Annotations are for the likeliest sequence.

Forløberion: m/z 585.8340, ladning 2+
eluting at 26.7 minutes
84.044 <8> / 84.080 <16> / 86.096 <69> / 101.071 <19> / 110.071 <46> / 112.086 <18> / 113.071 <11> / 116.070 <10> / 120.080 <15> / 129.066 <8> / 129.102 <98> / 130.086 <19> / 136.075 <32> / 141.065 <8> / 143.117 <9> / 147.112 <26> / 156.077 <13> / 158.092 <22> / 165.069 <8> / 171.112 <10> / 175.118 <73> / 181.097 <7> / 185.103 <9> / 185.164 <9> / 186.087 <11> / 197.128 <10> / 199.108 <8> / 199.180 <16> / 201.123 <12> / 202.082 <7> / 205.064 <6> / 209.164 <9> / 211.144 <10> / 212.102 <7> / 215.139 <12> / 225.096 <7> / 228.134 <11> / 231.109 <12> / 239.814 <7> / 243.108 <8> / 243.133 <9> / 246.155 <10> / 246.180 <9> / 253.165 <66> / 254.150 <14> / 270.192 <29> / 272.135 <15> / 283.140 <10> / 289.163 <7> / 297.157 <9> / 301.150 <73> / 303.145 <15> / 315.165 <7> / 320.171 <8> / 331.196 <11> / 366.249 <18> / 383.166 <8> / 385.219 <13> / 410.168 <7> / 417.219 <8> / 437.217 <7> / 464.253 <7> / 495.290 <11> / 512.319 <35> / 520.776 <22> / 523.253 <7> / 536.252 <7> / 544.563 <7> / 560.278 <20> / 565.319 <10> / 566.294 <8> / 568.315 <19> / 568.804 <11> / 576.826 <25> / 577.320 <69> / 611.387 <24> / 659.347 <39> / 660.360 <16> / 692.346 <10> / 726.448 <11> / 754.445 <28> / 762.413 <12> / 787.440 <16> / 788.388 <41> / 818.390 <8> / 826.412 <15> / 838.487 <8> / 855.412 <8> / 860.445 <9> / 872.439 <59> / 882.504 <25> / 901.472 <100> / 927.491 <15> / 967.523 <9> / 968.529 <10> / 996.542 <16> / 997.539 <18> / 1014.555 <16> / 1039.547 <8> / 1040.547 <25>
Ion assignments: 84.044 -> imm E-H2O | 86.096 -> imm L/I | 101.071 -> imm Q | 112.086 -> imm R-NH3 | 158.092 -> y1-NH3+ | 175.118 -> y1+ | 215.139 -> internal LE-CO | 243.108 -> internal QN | 243.133 -> internal LE | 253.165 -> b2-NH3+ | 270.192 -> b2+ | 272.135 -> y2-NH3+ | 289.163 -> y2+ | 366.249 -> b3-NH3+ | 417.219 -> y3+ | 495.290 -> b4-NH3+ | 512.319 -> b4+ | 520.776 -> y8-NH3++ | 560.278 -> y4+ | 576.826 -> parent-H2O++ | 577.320 -> parent-NH3++ | 611.387 -> b5+ | 659.347 -> y5+ | 726.448 -> a6+ | 754.445 -> b6+ | 788.388 -> y6+ | 882.504 -> b7+ | 901.472 -> y7+ | 996.542 -> b8+ | 997.539 -> b8+ 13C | 1040.547 -> y8-NH3+
ID: IRLEVE(+14.02)QNR
Certainty: good
Precursor mass error: +1.5 ppm; Bond coverage: 7 of 8

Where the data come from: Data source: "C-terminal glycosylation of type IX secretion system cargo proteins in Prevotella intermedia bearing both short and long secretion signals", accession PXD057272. Sample source (organism): Prevotella intermedia ATCC 25611 = DSM 20706. The sample: strain: ATCC 25611; medium: brain-heart infusion and tryptic soy broth with hemin, vitamin K and cysteine; time: 24 h growth. Peptides were generated by digestion with trypsin. Tandem mass spectra were obtained on Orbitrap Fusion Lumos.